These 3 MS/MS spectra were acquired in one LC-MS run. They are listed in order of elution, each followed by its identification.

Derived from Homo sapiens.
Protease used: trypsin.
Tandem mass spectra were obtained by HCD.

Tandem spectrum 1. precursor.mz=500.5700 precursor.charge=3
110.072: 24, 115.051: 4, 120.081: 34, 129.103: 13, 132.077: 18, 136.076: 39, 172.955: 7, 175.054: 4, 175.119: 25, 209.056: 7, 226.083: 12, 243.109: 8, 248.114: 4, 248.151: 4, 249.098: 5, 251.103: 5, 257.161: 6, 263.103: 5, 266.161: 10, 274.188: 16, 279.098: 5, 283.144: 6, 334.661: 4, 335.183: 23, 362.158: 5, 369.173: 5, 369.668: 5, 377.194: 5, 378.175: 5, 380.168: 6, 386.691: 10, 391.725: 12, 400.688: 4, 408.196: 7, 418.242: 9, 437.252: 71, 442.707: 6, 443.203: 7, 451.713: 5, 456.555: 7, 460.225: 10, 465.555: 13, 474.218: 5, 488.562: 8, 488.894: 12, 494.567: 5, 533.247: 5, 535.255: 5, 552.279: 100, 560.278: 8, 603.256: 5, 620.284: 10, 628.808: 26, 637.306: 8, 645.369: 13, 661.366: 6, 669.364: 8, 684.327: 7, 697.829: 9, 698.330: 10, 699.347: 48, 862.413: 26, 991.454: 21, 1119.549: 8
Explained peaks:
175.119 → y1
274.188 → y2
437.252 → y3
552.279 → y4
699.347 → y5
862.413 → y6
991.454 → y7
1119.549 → y8
560.278 → y8^2+
628.808 → y9^2+
243.109 → b2
380.168 → b3
637.306 → b5
400.688 → b6^2+
474.218 → b7^2+
257.161 → y2-17
535.255 → y4-17
684.327 → y10-17^2+
226.083 → b2-17
362.158 → b3-18
620.284 → b5-17
494.567 → parent-17^3+
251.103 → internal DY-28
263.103 → internal FD
266.161 → internal HK
279.098 → internal DY
110.072 → Imm-H
120.081 → Imm-F
136.076 → Imm-Y
Proposed peptide: NQHKEYFDYVR at M+1 (probable, 90%)
Molecular formula: C68H95N19O20
Calculated mass: 1497.7001 Da

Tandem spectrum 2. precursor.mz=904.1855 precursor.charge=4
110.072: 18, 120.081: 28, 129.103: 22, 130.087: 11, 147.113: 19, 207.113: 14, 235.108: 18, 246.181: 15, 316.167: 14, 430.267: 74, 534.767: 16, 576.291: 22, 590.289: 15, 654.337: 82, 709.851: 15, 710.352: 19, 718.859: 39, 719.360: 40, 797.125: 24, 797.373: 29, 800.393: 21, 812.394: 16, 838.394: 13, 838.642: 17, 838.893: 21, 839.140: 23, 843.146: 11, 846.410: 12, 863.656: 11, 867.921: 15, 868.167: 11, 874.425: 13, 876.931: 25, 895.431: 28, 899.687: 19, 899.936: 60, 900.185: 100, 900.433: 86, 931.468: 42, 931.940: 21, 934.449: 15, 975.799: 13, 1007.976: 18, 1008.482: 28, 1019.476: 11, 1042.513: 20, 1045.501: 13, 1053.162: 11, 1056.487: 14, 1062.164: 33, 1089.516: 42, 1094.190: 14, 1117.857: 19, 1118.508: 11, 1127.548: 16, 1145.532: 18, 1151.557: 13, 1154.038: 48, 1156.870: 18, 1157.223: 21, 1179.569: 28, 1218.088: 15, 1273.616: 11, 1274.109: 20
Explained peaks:
147.113 → y1
246.181 → y2
430.267 → y4
931.468 → y9
534.767 → y10^2+
876.931 → y15^2+
934.449 → y16^2+
1007.976 → y17^2+
1089.516 → y18^2+
1154.038 → y19^2+
1218.088 → y20^2+
812.394 → y20^3+
1094.190 → y26^3+
235.108 → b2
1042.513 → b8
1179.569 → b9
590.289 → b9^2+
654.337 → b10^2+
718.859 → b11^2+
800.393 → b12^2+
1273.616 → b19^2+
975.799 → b23^3+
1019.476 → b24^3+
1062.164 → b25^3+
129.103 → y1-18
130.087 → y1-17
1145.532 → y19-17^2+
316.167 → b3-18
709.851 → b11-18^2+
710.352 → b11-17^2+
207.113 → a2
899.687 → parent-18^4+
899.936 → parent-17^4+
110.072 → Imm-H
120.081 → Imm-F
719.360 → b11^2+ isotope
900.185 → parent-17^4+ isotope
900.433 → parent-17^4+ 2nd isotope
1008.482 → y17^2+ isotope
1274.109 → b19^2+ isotope
Proposed peptide: FSVFYRNQHKEYFDYVREHHGNAMQPSVK (confident, 99%)
Molecular formula: C164H233N47O45S
Calculated mass: 3612.7109 Da

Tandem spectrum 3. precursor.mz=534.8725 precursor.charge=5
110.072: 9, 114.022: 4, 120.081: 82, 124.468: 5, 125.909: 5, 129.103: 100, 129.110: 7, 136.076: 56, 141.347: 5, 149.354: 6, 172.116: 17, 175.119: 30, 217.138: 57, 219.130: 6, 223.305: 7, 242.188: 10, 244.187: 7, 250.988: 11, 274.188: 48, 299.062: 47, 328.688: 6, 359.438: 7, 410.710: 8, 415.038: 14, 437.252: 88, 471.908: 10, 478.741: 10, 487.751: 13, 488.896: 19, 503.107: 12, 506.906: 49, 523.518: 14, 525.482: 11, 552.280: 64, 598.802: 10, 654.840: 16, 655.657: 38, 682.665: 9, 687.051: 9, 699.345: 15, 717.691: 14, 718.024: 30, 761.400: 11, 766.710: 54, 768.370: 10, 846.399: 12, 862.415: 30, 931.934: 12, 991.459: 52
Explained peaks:
175.119 → y1
274.188 → y2
437.252 → y3
219.130 → y3^2+
552.280 → y4
699.345 → y5
862.415 → y6
991.459 → y7
655.657 → y14^3+
717.691 → y16^3+
766.710 → y17^3+
217.138 → a2
242.188 → internal LK
110.072 → Imm-H
120.081 → Imm-F
136.076 → Imm-Y
718.024 → y16^3+ isotope
Proposed peptide: MLKFSVFYRNQHKEYFDYVR (confident, 99%)
Molecular formula: C126H180N32O31S
Calculated mass: 2669.3213 Da